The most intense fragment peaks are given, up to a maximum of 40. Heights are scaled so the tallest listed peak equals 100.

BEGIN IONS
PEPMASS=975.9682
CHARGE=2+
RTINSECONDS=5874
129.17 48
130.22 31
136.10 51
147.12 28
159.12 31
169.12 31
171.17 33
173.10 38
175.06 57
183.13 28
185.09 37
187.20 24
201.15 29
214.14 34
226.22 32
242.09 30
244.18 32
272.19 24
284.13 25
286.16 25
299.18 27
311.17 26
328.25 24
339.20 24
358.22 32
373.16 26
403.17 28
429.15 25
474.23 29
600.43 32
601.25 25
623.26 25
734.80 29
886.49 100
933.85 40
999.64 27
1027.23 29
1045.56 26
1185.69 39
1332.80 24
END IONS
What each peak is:
403.17 → y3 +VER
474.23 → y4 +A
886.49 → y8
999.64 → y9 +L
1185.69 → y11 +DA
1332.80 → y12 +F
185.09 → b2-H2O
373.16 → b4-H2O
175.06 → y1 or a2
286.16 → y2-H2O or b3-H2O
Matches:
- SDTSIDFDALPSIDAVER, very likely
Precursor error: +0.0 ppm; Intensity explained: 30%; Bond coverage: 6 of 17; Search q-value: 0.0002; Source protein: DUF4194 domain-containing protein (MSMEG_0369, A0QPE4); Species: Mycolicibacterium smegmatis; Precursor neutral mass: 1949.922 Da; Residues the ladder does not order: S1-D6, D8-A9, P11-D14, V16-R18

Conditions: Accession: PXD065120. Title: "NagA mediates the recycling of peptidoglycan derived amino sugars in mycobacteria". Sampled organism(s): Mycolicibacterium smegmatis. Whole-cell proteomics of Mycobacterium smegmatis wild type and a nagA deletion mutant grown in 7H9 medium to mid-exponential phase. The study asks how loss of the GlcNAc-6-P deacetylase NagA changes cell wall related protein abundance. Sample details: material: whole cells; medium: Middlebrook 7H9; time: mid-exponential phase (OD600 0.8); genotype: wild type. The enzyme used for digestion was trypsin. What were the spectra measured on? Orbitrap Fusion. Fragments were measured at unit resolution, so match them within 0.5 m/z.